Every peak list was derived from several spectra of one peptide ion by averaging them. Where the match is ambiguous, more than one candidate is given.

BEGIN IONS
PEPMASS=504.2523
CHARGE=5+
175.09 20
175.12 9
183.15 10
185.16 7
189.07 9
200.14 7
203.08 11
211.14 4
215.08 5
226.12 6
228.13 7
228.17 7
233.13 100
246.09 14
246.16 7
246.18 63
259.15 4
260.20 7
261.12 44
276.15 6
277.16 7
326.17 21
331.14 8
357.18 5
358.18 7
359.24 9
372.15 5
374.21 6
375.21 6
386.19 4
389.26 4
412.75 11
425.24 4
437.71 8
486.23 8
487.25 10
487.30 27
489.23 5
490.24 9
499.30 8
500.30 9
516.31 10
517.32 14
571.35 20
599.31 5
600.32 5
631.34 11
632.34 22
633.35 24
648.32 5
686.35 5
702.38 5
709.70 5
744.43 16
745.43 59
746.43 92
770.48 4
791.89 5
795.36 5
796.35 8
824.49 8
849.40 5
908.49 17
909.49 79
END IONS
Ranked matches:
1. MAGMAIDGKDKGEAENEAKPIDVK: 90%
Elemental formula: C105H177N29O38S2
Bond coverage: 6 of 23
Source protein: NADH-quinone oxidoreductase subunit I (nuoI, P0AFD6)
Organism: Escherichia coli
Residues the ladder does not order: M1-A2, G3-M4, A5-I6, D7-E17, A18-K19, P20-D22, V23-K24
Peak annotations:
246.18  y_2
571.35  y_5
770.48  y_7
648.32  y_18³⁺
709.70  y_20³⁺
203.08  b_2
228.17  y_2-H2O
175.09  a_2

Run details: The origin of the sample is Escherichia coli. The peptide ions were fragmented by HCD.